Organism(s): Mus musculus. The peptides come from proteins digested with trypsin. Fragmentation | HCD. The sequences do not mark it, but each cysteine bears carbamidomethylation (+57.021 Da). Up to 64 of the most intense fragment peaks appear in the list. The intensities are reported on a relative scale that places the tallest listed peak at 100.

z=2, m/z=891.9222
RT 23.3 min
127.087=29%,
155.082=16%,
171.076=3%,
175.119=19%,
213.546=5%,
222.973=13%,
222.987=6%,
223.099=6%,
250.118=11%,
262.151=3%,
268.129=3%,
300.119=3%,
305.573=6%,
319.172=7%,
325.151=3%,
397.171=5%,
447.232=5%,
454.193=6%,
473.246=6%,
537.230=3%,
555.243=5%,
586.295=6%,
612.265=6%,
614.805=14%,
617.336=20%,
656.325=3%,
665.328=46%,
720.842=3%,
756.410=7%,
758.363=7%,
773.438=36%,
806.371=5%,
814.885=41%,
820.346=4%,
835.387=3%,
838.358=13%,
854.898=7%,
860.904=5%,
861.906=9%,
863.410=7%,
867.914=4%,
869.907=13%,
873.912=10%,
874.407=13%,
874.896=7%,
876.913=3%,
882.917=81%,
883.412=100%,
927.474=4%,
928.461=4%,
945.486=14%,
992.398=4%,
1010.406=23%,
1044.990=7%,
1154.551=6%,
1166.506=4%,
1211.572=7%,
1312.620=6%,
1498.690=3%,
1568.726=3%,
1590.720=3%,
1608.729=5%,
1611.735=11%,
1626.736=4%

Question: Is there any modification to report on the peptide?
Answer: Yes; oxidation on P3.

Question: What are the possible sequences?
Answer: {"GPP(+15.99)GETGPEGDRGIQGSR": 0.90}

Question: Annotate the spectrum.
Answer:
- 127.087: a2
- 155.082: b2
- 171.076: int P(+15.99)G
- 175.119: y1
- 250.118: b3-H2O
- 262.151: y2
- 268.129: b3
- 300.119: int P(+15.99)GE
- 319.172: y3
- 325.151: b4
- 397.171: int PP(+15.99)GE
- 447.232: y4
- 454.193: b5
- 473.246: y9 2+
- 537.230: b6-H2O
- 555.243: b6
- 586.295: y11 2+
- 612.265: b7
- 614.805: y12 2+
- 617.336: y6
- 656.325: y13-H2O 2+
- 665.328: y13 2+
- 720.842: y14-H2O 2+
- 756.410: y7-NH3
- 758.363: y15 2+
- 773.438: y7
- 806.371: y16-NH3 2+
- 814.885: y16 2+
- 820.346: b9-H2O
- 838.358: b9
- 854.898: y17-NH3 2+
- 863.410: y17 2+
- 882.917: precursor-H2O 2+
- 883.412: precursor-NH3 2+
- 927.474: y9-H2O
- 928.461: y9-NH3
- 945.486: y9
- 992.398: b11-H2O
- 1010.406: b11
- 1154.551: y11-NH3
- 1166.506: b12
- 1211.572: y12-NH3
- 1312.620: y13-NH3
- 1498.690: y15-NH3
- 1590.720: b17-H2O
- 1608.729: b17
- 1611.735: y16-NH3